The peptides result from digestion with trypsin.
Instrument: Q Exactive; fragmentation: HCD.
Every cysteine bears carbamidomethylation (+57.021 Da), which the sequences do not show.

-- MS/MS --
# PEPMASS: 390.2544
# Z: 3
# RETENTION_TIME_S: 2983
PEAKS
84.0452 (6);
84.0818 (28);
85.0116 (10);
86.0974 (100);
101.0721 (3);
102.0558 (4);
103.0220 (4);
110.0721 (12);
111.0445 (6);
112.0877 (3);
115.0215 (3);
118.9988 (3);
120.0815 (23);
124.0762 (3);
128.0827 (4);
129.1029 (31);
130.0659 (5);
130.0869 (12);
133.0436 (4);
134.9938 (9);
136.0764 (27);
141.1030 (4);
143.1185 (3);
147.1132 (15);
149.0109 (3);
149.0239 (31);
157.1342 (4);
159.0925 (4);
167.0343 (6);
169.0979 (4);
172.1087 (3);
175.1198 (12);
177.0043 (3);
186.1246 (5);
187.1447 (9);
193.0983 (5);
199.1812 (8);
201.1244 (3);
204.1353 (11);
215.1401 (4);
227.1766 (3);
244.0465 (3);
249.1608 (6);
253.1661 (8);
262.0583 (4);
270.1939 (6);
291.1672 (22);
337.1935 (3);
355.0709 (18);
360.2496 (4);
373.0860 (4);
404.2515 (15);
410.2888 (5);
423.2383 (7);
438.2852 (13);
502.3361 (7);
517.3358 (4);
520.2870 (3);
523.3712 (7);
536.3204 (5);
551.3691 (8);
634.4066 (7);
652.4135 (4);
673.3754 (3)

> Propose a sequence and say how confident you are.
LRPALTLLSGK 99%

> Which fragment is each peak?
84.08 imm(K-NH3) | 86.10 imm(L/I) | 112.09 imm(R-NH3) | 129.10 y1-H2O | 130.09 y1-NH3 | 147.11 y1 | 175.12 b3-H2O 2+ | 186.12 y2-H2O | 204.14 y2 | 253.17 b2-NH3 | 270.19 b2 | 291.17 y3 | 404.25 y4 | 410.29 a4 | 438.29 b4 | 517.34 y5 | 523.37 a5 | 551.37 b5 | 634.41 b6-H2O | 652.41 b6

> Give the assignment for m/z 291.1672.
Identity of m/z 291.1672: y3 - the last 3 residues (SGK), charge 1+.

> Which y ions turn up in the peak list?
y1, y2, y3, y4 and y5.

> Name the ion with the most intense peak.
Identity of m/z 86.0974: imm(L/I) - the immonium ion of leucine or isoleucine.

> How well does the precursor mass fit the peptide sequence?
With a calculated m/z of 390.2519, the error comes to +6.3 ppm.